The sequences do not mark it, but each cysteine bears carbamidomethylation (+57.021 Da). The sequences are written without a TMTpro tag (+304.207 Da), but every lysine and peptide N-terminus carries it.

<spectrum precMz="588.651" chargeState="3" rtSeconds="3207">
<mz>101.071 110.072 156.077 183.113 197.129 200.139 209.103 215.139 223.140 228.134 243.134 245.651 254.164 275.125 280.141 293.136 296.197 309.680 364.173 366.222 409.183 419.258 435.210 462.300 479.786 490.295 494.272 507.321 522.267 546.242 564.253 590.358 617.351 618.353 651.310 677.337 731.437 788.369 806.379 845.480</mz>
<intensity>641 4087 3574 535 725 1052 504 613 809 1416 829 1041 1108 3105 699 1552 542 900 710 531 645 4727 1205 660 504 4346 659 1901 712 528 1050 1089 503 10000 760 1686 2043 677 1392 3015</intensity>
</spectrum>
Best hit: NAQLNIELEAAHH
Posterior probability: 0.99
Modifications: only the fixed ones; Monoisotopic mass: 1762.9287 Da; Protein match: Nicotinamide phosphoribosyltransferase (NAMPT, P43490); Residues: 479-491; Organism: Homo sapiens; Observed mass: 1762.931 Da; Order taken from the database: none
Interpreted peaks:
156.08: y1 +H
293.14: y2 +H
364.17: y3 +A
435.21: y4 +A
564.25: y5 +E
677.34: y6 +L
806.38: y7 +E
419.26: b1 +N
490.30: b2 +A
618.35: b3 +Q
731.44: b4 +L
845.48: b5 +N
275.13: y2-H2O
546.24: y5-H2O
788.37: y7-H2O
462.30: a2
590.36: a3
200.14: int. LN-CO
209.10: int. AH
215.14: int. IE-CO
228.13: int. LN
243.13: int. IE
280.14: int. AAH
409.18: int. EAAH
101.07: immonium Q
110.07: immonium H

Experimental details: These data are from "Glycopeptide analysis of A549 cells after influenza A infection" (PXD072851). The proteins were cleaved with trypsin. These are HCD spectra.